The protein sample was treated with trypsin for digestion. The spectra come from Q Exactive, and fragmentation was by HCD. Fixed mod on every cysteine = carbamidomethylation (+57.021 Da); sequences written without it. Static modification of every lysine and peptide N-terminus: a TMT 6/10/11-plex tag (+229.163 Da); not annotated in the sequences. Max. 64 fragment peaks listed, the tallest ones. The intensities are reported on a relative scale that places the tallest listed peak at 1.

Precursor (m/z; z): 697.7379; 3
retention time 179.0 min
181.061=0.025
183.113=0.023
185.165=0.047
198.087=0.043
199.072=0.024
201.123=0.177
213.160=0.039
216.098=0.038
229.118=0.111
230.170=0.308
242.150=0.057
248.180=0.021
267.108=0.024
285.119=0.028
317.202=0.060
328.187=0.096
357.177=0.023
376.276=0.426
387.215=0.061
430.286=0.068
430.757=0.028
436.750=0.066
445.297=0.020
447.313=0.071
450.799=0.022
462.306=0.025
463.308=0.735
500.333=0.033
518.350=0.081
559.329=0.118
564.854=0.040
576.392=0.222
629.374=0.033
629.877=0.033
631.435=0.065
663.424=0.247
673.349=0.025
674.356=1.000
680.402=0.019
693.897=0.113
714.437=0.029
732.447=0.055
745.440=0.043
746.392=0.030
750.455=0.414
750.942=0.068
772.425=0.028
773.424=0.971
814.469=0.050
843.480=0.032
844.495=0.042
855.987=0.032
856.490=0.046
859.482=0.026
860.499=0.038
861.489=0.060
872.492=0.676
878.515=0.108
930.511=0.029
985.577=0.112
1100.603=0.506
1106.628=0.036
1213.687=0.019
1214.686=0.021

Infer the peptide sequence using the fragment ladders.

Precursor record: m/z 697.7379 | charge 3+ | neutral mass 2090.192 Da.

y ladder from the C-terminus, baseline water + proton = 19.018:
y1 376.276: +357.258 = K(+229.16)
y2 463.308: +87.032 = S
y3 576.392: +113.084 = L/I
y4 663.424: +87.032 = S
y5 750.455: +87.031 = S
y6 878.515: +128.060 = Q
y8 1106.628: +228.113 = possibly D + L/I, or E + V, or M + P (order not shown)
Difference between MH+ and the last y ion: 984.57 = a gap, left open

The b series is read from the N-terminus and starts from a proton (1.007):
b1 317.202: +316.195 = S with the terminal +229.16
b2 430.286: +113.084 = L/I
b3 559.329: +129.043 = E
b4 674.356: +115.027 = D
b5 773.424: +99.068 = V
b6 872.492: +99.068 = V
b7 985.577: +113.085 = L/I
b8 1100.603: +115.026 = D
b9 1213.687: +113.084 = L/I

The match is the peptide SLEDVVIDIQSSLSK. Its calculated mass is 2090.188 Da. Note that the steps do not separate L from I.

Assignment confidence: 99%
Fragment matches:
183.113 → int. SL-18
185.165 → int. VI-28
198.087 → int. QS-18
201.123 → int. SL
213.160 → int. VI
216.098 → int. QS
229.118 → int. ID
230.170 → intact tag
242.150 → int. IQ
317.202 → b1
328.187 → int. VID
357.177 → int. DIQ
376.276 → y1
430.286 → b2
430.757 → y6-18^2+
445.297 → y2-18
463.308 → y2
559.329 → b3
576.392 → y3
663.424 → y4
674.356 → b4
732.447 → y5-18
750.455 → y5
773.424 → b5
844.495 → a6
860.499 → y6-18
861.489 → y6-17
872.492 → b6
878.515 → y6
985.577 → b7
1100.603 → b8
1106.628 → y8
1213.687 → b9
1214.686 → b9 isotope